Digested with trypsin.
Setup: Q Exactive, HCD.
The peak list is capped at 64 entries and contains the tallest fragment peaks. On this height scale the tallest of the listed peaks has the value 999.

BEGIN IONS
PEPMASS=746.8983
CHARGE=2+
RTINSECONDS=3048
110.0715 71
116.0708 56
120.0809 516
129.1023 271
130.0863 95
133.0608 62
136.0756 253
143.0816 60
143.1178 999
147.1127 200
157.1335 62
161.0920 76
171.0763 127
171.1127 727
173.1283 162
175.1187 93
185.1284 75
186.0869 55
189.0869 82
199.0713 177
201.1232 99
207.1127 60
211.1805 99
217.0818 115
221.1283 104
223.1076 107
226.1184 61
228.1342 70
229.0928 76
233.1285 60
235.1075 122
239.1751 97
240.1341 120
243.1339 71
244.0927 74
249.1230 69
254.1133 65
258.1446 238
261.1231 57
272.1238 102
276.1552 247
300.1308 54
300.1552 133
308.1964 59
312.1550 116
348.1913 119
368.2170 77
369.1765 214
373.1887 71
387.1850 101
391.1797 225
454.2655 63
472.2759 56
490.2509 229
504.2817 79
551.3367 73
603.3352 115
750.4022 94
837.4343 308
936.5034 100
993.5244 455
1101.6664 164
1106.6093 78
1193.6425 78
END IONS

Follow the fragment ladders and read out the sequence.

Precursor m/z = 746.8983, charge = 2+, neutral mass = 1491.782 Da.

y ladder, starting at 19.018 for water plus a proton, read from the C-terminus:
y1 147.1127: +128.0949 = K
y2 276.1552: +129.0425 = E
y3 391.1797: +115.0245 = D
y4 490.2509: +99.0712 = V
y5 603.3352: +113.0843 = L/I
y6 750.4022: +147.0670 = F
y7 837.4343: +87.0321 = S
y8 936.5034: +99.0691 = V
y9 993.5244: +57.0210 = G
y10 1106.6093: +113.0849 = L/I
y11 1193.6425: +87.0332 = S
From the final y ion to the whole peptide (MH+): 299.15 = possibly L/I + W (order not shown)

The b-ion series, read from the N-terminus, with a start of 1.007 (one proton):
b2 171.1127: +170.1054 = possibly A + V, or G + L/I (order not shown)
b3 300.1552: +129.0425 = E
b4 387.1850: +87.0298 = S

Combined: <gap 170.1054>ESLGVSFLVDEK. These steps give only the mass of each gap. Leu and Ile weigh the same, so both are written L.

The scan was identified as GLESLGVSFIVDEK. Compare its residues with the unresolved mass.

170.1054 Da is GL, whose residues add up to 170.106.
Total: 1491.782 Da calculated, 1491.782 Da from the precursor.

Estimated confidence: 0.99
Ion assignments: 143.1178 a2, 171.1127 b2, 120.0809 immonium F, 993.5244 y9, 837.4343 y7, 129.1023 y1-H2O, 276.1552 y2, 258.1446 y2-H2O, 490.2509 y4, 391.1797 y3, 369.1765 b4-H2O, 147.1127 y1, 199.0713 internal ES-H2O, 173.1283 internal SL-CO, 300.1552 b3, 235.1075 internal SF, 348.1913 internal SFI, 603.3352 y5, 217.0818 internal ES, 387.1850 b4, 936.5034 y8, 201.1232 internal SL, 130.0863 y1-NH3, 750.4022 y6, 189.0869 internal ES-CO, 1106.6093 y10, 1193.6425 y11, 243.1339 internal LE, 207.1127 internal SF-CO